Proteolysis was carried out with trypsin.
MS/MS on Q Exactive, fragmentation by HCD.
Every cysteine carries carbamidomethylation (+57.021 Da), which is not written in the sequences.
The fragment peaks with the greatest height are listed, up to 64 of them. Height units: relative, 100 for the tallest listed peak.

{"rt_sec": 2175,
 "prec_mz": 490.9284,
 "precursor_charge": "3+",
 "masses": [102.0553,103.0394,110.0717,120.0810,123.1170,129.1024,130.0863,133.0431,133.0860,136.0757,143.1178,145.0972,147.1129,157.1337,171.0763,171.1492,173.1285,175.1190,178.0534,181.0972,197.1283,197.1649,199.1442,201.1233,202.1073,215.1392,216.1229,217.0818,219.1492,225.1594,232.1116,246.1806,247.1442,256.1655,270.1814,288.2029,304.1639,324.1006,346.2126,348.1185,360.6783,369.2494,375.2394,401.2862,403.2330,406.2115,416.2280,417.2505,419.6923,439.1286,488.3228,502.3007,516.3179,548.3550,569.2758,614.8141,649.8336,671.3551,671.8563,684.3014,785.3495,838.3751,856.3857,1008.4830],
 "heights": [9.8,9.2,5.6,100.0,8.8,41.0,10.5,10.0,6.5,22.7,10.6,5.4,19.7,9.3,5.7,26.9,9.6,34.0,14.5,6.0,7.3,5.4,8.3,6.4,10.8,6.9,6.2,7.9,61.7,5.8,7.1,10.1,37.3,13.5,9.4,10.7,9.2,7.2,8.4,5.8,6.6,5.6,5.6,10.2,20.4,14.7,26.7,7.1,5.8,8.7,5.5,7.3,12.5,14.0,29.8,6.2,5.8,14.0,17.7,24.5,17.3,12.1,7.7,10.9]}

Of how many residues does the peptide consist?
13 residues long.

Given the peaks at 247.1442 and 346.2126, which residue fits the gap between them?
Between the peaks lies a gap of 99.0684, matching valine (V), for which the residue mass is 99.0684.

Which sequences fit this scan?
VFVVGLATDYCVK
Confidence: 99%

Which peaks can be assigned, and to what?
120.0810 [imm. F] | 129.1024 [y_1-H2O] | 130.0863 [y_1-NH3] | 133.0431 [imm. C(cam)] | 136.0757 [imm. Y] | 147.1129 [y_1] | 171.1492 [VV-CO internal] | 199.1442 [VV internal] | 217.0818 [TD internal] | 219.1492 [a_2] | 246.1806 [y_2] | 247.1442 [b_2] | 256.1655 [VVG internal] | 270.1814 [VGL internal] | 324.1006 [YC internal] | 346.2126 [b_3] | 369.2494 [VVGL internal] | 403.2330 [FVVG internal] | 406.2115 [y_3] | 419.6923 [y_7-H2O++] | 439.1286 [DYC internal] | 502.3007 [b_5] | 569.2758 [y_4] | 684.3014 [y_5] | 785.3495 [y_6] | 838.3751 [y_7-H2O] | 856.3857 [y_7] | 1008.4830 [y_9-H2O]

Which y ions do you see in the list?
y1, y2, y3, y4, y5, y6 and y7.

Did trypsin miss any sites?
Missed sites: 0.

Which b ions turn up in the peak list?
b2, b3 and b5.

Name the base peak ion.
The ion observed at m/z 120.0810 is imm. F. It represents the immonium ion of phenylalanine.